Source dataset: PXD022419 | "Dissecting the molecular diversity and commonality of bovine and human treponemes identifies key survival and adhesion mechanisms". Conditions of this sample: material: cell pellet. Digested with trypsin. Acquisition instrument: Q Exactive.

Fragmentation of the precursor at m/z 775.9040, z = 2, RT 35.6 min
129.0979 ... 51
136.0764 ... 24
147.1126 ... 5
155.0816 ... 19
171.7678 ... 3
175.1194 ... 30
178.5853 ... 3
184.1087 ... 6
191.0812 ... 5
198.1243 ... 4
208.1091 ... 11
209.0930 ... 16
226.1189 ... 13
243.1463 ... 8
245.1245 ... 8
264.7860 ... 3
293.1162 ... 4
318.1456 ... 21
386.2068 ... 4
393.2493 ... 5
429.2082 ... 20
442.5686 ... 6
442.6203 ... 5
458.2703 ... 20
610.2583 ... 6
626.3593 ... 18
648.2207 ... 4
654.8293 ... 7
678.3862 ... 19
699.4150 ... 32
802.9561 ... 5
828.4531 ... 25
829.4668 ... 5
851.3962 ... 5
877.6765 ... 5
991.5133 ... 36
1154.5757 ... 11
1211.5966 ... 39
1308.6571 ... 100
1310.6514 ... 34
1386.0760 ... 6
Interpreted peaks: 175.1194 y1 +R, 458.2703 y4 +PVS, 699.4150 y6 +LQ, 828.4531 y7 +E, 991.5133 y8 +Y, 1154.5757 y9 +Y, 1211.5966 y10 +G, 1308.6571 y11 +P, 654.8293 y11^2+, 243.1463 b2 +KN, 245.1245 y2-17, 226.1189 b2-17, 155.0816 int(PG), 318.1456 int(PGY), 136.0764 immonium Y
Peptide: KNPGYYELQPVSR
Posterior probability: 99%
Modifications: none
Calculated monoisotopic mass: 1549.7889 Da
Precursor mass error: +2.9 ppm
Intensity explained: 60%
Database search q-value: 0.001
From protein: DUF4105 domain-containing protein (FUT82_14445, A0AAE6M931)
Location: 116-128
Residues whose order the peaks leave open: K1-N2, L8-Q9, P10-S12